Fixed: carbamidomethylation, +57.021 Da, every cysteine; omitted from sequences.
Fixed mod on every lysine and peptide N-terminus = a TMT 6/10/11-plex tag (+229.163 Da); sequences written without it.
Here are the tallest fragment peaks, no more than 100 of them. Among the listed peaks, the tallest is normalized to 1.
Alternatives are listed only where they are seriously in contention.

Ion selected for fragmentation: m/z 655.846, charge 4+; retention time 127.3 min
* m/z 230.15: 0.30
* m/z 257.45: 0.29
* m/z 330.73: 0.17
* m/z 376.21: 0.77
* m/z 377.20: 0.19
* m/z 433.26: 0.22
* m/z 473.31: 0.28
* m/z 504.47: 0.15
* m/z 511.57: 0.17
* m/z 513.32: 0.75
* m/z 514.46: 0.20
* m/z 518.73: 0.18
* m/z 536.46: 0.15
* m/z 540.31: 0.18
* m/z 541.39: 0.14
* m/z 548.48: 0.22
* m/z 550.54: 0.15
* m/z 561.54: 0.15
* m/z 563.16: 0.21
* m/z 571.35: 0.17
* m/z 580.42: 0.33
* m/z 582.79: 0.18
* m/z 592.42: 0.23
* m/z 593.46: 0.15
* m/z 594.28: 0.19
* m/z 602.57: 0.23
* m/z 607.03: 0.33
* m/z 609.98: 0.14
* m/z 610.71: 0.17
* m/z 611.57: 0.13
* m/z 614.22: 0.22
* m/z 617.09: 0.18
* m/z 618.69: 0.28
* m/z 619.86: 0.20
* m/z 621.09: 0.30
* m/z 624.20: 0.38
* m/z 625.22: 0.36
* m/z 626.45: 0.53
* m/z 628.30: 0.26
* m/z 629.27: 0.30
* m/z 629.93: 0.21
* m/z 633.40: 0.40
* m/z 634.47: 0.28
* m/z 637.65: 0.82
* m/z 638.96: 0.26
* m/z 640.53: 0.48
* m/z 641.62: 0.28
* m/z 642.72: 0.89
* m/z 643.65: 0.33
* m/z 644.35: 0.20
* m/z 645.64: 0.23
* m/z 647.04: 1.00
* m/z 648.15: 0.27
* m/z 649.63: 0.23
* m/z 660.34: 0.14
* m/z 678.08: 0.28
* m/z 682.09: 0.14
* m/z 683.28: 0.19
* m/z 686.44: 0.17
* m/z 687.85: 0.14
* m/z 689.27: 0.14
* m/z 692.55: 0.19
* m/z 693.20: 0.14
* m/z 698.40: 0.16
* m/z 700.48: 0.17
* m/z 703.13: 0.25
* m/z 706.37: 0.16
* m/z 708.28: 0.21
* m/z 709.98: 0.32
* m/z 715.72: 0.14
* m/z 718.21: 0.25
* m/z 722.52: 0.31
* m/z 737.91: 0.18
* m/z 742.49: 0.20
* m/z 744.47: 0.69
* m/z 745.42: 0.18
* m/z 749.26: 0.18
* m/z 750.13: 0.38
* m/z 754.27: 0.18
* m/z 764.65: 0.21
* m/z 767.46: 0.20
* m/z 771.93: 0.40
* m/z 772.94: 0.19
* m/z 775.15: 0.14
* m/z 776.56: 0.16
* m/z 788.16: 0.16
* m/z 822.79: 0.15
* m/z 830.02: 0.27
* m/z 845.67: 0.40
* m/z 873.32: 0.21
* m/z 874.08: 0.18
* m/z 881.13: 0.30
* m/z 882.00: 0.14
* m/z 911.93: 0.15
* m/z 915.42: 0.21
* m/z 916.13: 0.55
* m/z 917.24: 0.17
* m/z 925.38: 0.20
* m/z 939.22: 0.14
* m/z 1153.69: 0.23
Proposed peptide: VSGGVDMSSHQEVFASLFHK
Confidence: very strong, 99%
Molecular formula: C111[13C]8H184N28[15N]2O34S | Calculated monoisotopic mass: 2619.3521 Da | Explained intensity: 23% | Cleavages seen: 12 of 19 | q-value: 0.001 | Protein: Inverted formin-2 (INF2, Q27J81) | Position in protein: 262-281 | Measured neutral mass: 2619.355 Da | Stretches of unproven order: V1-G3, G4-V5, M7-S8, S9-H10, Q11-E12, S16-L17
What each peak is:
| m/z | ion |
|---|---|
| 376.21 | y1 |
| 377.20 | y1 M+1 |
| 473.31 | b3 |
| 513.32 | y2 |
| 514.46 | y2 M+1 |
| 626.45 | y14^3+ |
| 629.27 | b5 |
| 660.34 | y3 |
| 718.21 | y10^2+ |
| 722.52 | b12^2+ |
| 744.47 | b6 |
| 745.42 | b6 M+1 |
| 771.93 | b13^2+ |
| 830.02 | y12^2+ |
| 845.67 | b14^2+ |
| 881.13 | b15^2+ |
| 939.22 | y14^2+ |

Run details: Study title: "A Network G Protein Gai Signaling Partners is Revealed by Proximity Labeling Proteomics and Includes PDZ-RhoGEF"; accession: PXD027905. Organism: Homo sapiens. Proteolytic enzyme: trypsin. How were the spectra acquired? On Orbitrap Fusion, using CID. Fragment m/z values are accurate only to about 0.5.